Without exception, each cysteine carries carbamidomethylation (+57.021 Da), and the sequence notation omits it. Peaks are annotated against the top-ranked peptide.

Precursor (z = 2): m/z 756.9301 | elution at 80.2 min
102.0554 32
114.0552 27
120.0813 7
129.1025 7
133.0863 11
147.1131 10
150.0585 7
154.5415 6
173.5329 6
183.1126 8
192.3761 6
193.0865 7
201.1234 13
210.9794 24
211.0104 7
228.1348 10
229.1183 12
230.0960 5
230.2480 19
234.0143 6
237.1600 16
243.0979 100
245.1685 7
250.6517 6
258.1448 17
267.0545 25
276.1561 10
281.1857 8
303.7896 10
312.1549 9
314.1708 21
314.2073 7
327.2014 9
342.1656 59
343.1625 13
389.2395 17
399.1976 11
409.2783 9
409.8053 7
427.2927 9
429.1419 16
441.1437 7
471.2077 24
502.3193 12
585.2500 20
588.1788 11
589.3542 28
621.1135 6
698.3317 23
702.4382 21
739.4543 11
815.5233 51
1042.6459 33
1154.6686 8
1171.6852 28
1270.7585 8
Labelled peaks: y(1) = 147.1131; y(2) = 276.1561; y(3) = 389.2395; y(4) = 502.3193; y(5) = 589.3542; y(6) = 702.4382; y(7) = 815.5233; y(9) = 1042.6459; y(10) = 1171.6852; y(11) = 1270.7585; b(1) = 114.0552; b(2) = 243.0979; b(3) = 342.1656; b(4) = 471.2077; b(5) = 585.2500; b(6) = 698.3317; y(1)-H2O = 129.1025; y(2)-H2O = 258.1448; y(10)-NH3 = 1154.6686; a(3) = 314.1708; int. LS-H2O = 183.1126; int. LS = 201.1234; int. NI = 228.1348; int. EV = 229.1183; int. ILS = 314.2073; int. VEN = 343.1625; int. IILS = 427.2927; imm E = 102.0554
What it could be:
1) (+42.01)-AEVENIILSLIEK 0.99
Modified residues: acetylation on the N-terminus | Molecular formula: C68H117N15O23 | Mass error: +0.6 ppm | Cleavages seen: 12 of 12 | Precursor neutral mass: 1511.846 Da | Order taken from the database: none

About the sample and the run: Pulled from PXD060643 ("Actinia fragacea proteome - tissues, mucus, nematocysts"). The sample was prepared from Actinia fragacea. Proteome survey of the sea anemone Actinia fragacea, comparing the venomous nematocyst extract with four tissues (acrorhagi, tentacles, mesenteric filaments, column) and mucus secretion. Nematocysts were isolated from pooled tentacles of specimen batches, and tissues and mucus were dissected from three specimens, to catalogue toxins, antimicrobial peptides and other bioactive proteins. Sample details: extract: SDT buffer protein extract, trypsin digest. The digesting enzyme was trypsin. Acquired on Q Exactive HF with HCD.